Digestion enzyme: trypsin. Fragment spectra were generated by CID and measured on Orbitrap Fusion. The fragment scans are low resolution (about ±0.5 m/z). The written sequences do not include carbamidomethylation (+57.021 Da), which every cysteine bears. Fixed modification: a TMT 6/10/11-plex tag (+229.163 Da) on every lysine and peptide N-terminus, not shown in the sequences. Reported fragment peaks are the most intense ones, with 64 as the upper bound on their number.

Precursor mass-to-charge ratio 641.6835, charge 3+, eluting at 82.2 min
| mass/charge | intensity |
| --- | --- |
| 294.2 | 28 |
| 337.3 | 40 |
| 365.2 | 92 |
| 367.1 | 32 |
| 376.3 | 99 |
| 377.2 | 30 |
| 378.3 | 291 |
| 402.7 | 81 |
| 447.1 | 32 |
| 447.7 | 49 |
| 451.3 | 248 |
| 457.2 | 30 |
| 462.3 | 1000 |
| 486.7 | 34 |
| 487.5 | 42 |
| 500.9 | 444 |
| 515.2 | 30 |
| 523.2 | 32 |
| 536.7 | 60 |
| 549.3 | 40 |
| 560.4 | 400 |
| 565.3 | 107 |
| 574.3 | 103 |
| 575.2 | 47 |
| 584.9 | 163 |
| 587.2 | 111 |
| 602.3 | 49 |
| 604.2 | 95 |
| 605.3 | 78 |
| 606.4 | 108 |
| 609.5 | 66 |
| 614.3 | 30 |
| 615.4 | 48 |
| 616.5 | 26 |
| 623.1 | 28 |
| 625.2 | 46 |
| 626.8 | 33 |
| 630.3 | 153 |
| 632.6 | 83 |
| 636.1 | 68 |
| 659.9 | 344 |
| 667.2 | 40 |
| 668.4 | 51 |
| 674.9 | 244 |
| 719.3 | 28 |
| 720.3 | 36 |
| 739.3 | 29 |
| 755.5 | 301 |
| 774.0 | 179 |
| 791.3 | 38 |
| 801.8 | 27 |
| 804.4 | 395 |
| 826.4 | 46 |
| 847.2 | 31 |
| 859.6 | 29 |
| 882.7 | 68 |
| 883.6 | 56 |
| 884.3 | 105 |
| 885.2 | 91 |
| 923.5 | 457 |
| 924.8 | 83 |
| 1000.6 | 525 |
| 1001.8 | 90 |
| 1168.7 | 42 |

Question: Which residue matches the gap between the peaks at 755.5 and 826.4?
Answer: Between the peaks lies a gap of 70.9, matching alanine (A), for which the residue mass is 71.0.

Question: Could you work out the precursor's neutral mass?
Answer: Evaluating 3 × (m/z − 1.00728) gives 1922.029 Da.

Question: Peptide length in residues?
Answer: 17 residues.

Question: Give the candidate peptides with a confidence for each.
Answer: {"TAYAPAPVPAPAPAPM(+15.99)R": "99%"}

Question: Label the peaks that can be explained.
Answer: 294.2 y5^2+, 378.3 y7^2+, 402.7 b6^2+, 451.3 b7^2+, 462.3 y9^2+, 500.9 b8^2+, 549.3 b9^2+, 560.4 y11^2+, 565.3 b3, 584.9 b10^2+, 587.2 y5, 659.9 b12-H2O^2+, 755.5 y7, 804.4 b6, 826.4 y8, 923.5 y9, 1000.6 b8, 1168.7 b10

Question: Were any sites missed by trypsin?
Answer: The peptide contains none.